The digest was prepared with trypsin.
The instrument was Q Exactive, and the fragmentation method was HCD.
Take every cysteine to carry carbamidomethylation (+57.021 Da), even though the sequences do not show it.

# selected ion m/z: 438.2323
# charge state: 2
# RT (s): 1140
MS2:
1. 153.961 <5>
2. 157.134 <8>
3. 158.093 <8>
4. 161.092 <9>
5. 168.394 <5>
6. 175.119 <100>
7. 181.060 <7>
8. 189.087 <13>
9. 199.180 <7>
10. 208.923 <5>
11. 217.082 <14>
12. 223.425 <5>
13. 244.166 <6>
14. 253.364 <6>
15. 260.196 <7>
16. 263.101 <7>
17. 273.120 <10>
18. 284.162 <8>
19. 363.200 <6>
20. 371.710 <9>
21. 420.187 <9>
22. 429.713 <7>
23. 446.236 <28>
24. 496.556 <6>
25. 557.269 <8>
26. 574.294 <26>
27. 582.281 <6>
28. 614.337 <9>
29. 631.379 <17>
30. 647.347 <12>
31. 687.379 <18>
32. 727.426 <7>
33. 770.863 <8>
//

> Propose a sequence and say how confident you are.
STLQGVDR [99%]

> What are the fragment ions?
175.119 is y1+; 446.236 is y4+; 574.294 is y5+; 687.379 is y6+; 189.087 is b2+; 158.093 is y1-NH3+; 273.120 is y2-NH3+; 557.269 is y5-NH3+; 284.162 is b3-H2O+; 161.092 is a2+

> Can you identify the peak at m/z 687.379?
m/z 687.379 = y6+; the last 6 residues (LQGVDR), charge 1+.

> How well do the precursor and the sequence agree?
The m/z calculates to 438.2327, so the error is -0.9 ppm.

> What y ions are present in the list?
y1, y4, y5 and y6.

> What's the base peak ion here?
m/z: 175.119 | Ion: y1+ | Description: the last residue (R), charge 1+